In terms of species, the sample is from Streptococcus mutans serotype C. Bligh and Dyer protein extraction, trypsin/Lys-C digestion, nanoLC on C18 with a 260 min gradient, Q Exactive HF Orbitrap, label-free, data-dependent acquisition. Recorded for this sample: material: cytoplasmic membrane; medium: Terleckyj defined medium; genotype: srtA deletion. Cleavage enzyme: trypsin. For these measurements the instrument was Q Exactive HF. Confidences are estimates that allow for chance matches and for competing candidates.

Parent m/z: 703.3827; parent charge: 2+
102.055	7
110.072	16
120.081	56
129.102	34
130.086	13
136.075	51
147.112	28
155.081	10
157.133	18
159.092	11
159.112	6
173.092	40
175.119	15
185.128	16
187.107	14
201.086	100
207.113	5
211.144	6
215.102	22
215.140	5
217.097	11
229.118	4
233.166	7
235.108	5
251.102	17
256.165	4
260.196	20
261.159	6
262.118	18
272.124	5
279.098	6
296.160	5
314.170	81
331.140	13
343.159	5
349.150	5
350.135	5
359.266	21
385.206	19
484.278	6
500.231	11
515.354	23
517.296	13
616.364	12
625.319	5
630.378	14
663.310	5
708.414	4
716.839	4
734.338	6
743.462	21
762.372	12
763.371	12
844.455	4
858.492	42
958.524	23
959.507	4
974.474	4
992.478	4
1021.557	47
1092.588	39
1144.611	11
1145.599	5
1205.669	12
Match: AELAYDIDGVVIK
Conf.: very high
Chemical formula: C64H104N14O21
Calculated mass: 1404.7500 Da
Cleavages seen: 10 of 12
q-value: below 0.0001
From protein: DNA ligase (ligA, Q8DT49)
Protein positions: 266-278
Organism: Streptococcus mutans
Residues whose order the peaks leave open: A1-E2, G9-V10
Interpreted peaks: b2 at 201.086; b3 at 314.170; imm. Y at 136.075; y9 at 1021.557; y8 at 858.492; a2 at 173.092; y10 at 1092.588; y1-H2O at 129.102; y1 at 147.112; y5 at 515.354; y3 at 359.266; y7 at 743.462; y2 at 260.196; b4 at 385.206; int. LA-CO at 157.133; int. YD-CO at 251.102; int. LA at 185.128; y6 at 630.378; y1-NH3 at 130.086; y11 at 1205.669; imm. E at 102.055; int. YD at 279.098; int. DGV at 272.124; int. AY-CO at 207.113; b3-H2O at 296.160; int. AYD at 350.135; int. AY at 235.108; int. GVV at 256.165; int. DI at 229.118